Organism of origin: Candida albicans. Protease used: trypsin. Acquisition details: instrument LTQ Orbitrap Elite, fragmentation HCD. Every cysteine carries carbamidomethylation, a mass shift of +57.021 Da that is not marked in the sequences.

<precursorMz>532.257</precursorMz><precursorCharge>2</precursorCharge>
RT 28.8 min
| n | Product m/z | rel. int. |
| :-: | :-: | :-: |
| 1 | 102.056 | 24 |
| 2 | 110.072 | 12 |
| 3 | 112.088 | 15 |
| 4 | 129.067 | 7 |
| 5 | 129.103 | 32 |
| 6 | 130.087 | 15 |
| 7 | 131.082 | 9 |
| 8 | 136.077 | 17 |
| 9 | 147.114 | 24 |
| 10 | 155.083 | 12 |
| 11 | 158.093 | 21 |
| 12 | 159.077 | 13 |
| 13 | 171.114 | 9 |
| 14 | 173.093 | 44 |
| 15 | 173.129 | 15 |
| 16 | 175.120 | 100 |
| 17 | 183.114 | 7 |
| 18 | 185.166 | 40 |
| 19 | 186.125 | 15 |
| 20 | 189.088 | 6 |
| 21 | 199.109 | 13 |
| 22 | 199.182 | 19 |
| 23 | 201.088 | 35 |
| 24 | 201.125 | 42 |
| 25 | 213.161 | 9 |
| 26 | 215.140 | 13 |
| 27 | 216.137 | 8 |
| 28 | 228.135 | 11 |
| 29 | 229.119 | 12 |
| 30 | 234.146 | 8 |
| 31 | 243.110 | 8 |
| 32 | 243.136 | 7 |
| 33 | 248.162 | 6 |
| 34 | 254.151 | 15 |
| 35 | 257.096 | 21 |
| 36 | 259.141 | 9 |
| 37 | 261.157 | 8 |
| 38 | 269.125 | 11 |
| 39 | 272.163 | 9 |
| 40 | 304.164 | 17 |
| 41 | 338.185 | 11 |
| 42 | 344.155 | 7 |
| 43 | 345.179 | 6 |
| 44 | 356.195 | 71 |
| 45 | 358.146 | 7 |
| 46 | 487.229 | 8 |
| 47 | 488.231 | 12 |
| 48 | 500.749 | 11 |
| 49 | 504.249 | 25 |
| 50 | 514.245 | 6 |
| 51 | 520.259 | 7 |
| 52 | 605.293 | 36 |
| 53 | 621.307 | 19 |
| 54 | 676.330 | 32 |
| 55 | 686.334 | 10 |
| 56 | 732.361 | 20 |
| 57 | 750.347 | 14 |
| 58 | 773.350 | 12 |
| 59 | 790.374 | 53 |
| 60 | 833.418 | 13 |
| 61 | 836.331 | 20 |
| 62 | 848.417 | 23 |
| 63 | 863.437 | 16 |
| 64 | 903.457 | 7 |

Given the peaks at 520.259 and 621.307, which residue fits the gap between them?
The interval measures 101.048 and matches threonine (T), residue mass 101.048.

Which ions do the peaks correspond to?
147.114 y1
520.259 y4
621.307 y5
750.347 y6
863.437 y7
201.088 b2
129.103 y1-H2O
130.087 y1-NH3
488.231 y8-NH3++
173.093 a2
102.056 imm E

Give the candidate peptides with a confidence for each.
AELETNQMK (probable)